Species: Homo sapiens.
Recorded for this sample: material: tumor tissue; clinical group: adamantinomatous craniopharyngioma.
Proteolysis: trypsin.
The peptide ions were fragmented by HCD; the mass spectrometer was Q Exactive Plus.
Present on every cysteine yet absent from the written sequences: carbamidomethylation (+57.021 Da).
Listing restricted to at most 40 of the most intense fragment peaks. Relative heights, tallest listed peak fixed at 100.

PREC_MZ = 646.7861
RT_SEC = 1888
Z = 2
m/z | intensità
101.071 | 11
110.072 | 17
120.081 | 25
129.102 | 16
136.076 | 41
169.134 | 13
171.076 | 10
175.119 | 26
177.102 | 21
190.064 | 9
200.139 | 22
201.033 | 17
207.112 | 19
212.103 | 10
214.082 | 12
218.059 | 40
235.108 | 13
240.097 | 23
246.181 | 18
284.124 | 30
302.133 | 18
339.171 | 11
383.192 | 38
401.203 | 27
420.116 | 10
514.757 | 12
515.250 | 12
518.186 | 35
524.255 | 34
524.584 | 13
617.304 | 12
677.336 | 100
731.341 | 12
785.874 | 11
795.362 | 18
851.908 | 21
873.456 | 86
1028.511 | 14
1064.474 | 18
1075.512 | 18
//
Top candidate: GCSDPVPQYGGR, probability 0.90
Mods: only the fixed ones
Molecular formula: C53H81N17O19S
Monoisotopic mass: 1291.5615 Da
Precursor mass error: -3.0 ppm
Backbone bonds with an ion: 4 of 11
From protein: Hemicentin-1 (HMCN1, Q96RW7)
Position in protein: 4726-4737
Organism: Homo sapiens
Precursor neutral mass: 1291.558 Da
Fragment matches: 175.119 [y1], 677.336 [y6], 339.171 [y6^2+], 873.456 [y8], 1075.512 [y10], 218.059 [b2], 420.116 [b4], 190.064 [a2], 101.071 [imm. Q], 136.076 [imm. Y]